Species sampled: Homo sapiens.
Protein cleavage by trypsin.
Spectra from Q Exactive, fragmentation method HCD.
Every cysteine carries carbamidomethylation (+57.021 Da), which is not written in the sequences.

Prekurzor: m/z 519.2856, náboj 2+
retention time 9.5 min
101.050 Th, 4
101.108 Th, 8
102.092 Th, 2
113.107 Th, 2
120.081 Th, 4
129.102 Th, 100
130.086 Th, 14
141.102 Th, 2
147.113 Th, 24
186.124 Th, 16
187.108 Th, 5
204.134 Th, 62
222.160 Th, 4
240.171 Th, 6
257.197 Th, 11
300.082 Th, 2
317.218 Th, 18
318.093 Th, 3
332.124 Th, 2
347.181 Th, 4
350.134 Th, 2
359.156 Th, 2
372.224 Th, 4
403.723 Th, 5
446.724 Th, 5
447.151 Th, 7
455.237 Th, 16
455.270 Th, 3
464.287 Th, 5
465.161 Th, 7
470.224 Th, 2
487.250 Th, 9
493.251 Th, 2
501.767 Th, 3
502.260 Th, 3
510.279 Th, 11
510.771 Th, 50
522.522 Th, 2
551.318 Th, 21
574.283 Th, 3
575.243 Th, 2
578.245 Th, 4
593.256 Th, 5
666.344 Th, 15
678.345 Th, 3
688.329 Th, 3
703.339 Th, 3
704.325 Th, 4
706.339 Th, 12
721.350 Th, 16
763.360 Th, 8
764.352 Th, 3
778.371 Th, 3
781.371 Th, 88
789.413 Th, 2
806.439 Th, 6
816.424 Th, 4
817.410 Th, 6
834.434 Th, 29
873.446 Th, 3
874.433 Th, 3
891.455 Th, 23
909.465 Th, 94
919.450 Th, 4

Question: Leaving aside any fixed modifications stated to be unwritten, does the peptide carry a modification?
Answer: No, nothing to report.

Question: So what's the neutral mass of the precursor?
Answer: The calculation (m/z − 1.00728) × 2 returns 1036.557 Da.

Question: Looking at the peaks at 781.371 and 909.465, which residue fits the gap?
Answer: The observed gap, 128.094, agrees with the residue mass of lysine (K), 128.095.

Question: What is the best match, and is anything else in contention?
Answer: KKDDSFLGK
Confidence: very high, 99%

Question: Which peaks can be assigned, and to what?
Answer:
m/z 101.108: a1+
m/z 120.081: immonium F
m/z 129.102: y1-H2O+
m/z 130.086: y1-NH3+
m/z 147.113: y1+
m/z 186.124: y2-H2O+
m/z 187.108: y2-NH3+
m/z 204.134: y2+
m/z 240.171: b2-NH3+
m/z 257.197: b2+
m/z 300.082: internal DDS-H2O
m/z 317.218: y3+
m/z 318.093: internal DDS
m/z 332.124: internal DSF-H2O
m/z 350.134: internal DSF
m/z 359.156: internal KDD
m/z 372.224: b3+
m/z 446.724: y8-NH3++
m/z 455.237: y8++
m/z 464.287: y4+
m/z 465.161: internal DDSF
m/z 470.224: b4-NH3+
m/z 487.250: b4+
m/z 510.279: precursor-H2O++
m/z 510.771: precursor-NH3++
m/z 551.318: y5+
m/z 574.283: b5+
m/z 666.344: y6+
m/z 703.339: b6-H2O+
m/z 704.325: b6-NH3+
m/z 721.350: b6+
m/z 763.360: y7-H2O+
m/z 764.352: y7-NH3+
m/z 781.371: y7+
m/z 806.439: a7+
m/z 816.424: b7-H2O+
m/z 817.410: b7-NH3+
m/z 834.434: b7+
m/z 873.446: b8-H2O+
m/z 874.433: b8-NH3+
m/z 891.455: b8+
m/z 909.465: y8+

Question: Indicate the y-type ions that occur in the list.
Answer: y1, y2, y3, y4, y5, y6, y7 and y8.

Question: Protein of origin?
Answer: Alpha-parvin (PARVA, Q9NVD7), residues 24 to 32.

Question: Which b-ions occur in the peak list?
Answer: b2, b3, b4, b5, b6, b7 and b8.

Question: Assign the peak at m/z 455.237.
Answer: The ion y8++ accounts for m/z 455.237: the last 8 residues (KDDSFLGK), charge 2+.